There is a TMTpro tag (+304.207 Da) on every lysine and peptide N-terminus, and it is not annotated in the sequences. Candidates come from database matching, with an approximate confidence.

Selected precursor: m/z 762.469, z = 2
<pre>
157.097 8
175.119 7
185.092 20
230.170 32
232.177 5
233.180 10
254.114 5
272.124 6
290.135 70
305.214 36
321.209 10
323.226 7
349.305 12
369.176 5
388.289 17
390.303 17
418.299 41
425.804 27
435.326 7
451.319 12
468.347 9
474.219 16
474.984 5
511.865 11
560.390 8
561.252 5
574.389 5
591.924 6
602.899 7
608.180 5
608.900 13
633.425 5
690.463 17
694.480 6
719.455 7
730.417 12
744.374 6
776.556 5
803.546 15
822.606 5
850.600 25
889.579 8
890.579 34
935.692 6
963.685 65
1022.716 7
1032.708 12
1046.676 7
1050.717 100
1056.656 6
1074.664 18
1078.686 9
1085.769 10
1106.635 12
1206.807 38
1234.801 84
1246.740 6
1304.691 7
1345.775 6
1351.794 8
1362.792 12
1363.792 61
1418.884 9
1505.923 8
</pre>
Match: LKLSPSPSS (0.99)
Modified residues: only the fixed ones
Chemical formula: C56[13C]14H120N12[15N]4O20
Explained intensity: 57%
Cleavages seen: 7 of 8
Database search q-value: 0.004
Neutral mass: 1522.923 Da
Ion assignments:
<pre>
157.097 8 int SP-CO
175.119 7 ?
185.092 20 int SP
230.170 32 ?
232.177 5 ?
233.180 10 ?
254.114 5 ?
272.124 6 y3-H2O
290.135 70 y3
305.214 36 cleaved tag
321.209 10 ?
323.226 7 ?
349.305 12 ?
369.176 5 int SPSP
388.289 17 ?
390.303 17 a1
418.299 41 b1
425.804 27 ?
435.326 7 ?
451.319 12 ?
468.347 9 ?
474.219 16 y5
474.984 5 ?
511.865 11 ?
560.390 8 ?
561.252 5 y6
574.389 5 b5 2+
591.924 6 ?
602.899 7 ?
608.180 5 ?
608.900 13 b6-H2O 2+
633.425 5 int KLS
690.463 17 ?
694.480 6 ?
719.455 7 ?
730.417 12 ?
744.374 6 ?
776.556 5 ?
803.546 15 ?
822.606 5 a2
850.600 25 b2
889.579 8 ?
890.579 34 ?
935.692 6 a3
963.685 65 b3
1022.716 7 a4
1032.708 12 b4-H2O
1046.676 7 ?
1050.717 100 b4
1056.656 6 ?
1074.664 18 ?
1078.686 9 ?
1085.769 10 ?
1106.635 12 y8
1206.807 38 a6
1234.801 84 b6
1246.740 6 ?
1304.691 7 ?
1345.775 6 ?
1351.794 8 ?
1362.792 12 ?
1363.792 61 ?
1418.884 9 b8
1505.923 8 ?
</pre>

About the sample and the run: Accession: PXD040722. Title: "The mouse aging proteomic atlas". Sample source (organism): Mus musculus. The sample: strain: C57BL/6J; genotype: wild type; mixed in run: ages 6, 15, 24 and 30 months. Proteins were cut into peptides with trypsin. The mass spectrometer used for acquisition was Orbitrap Fusion Lumos.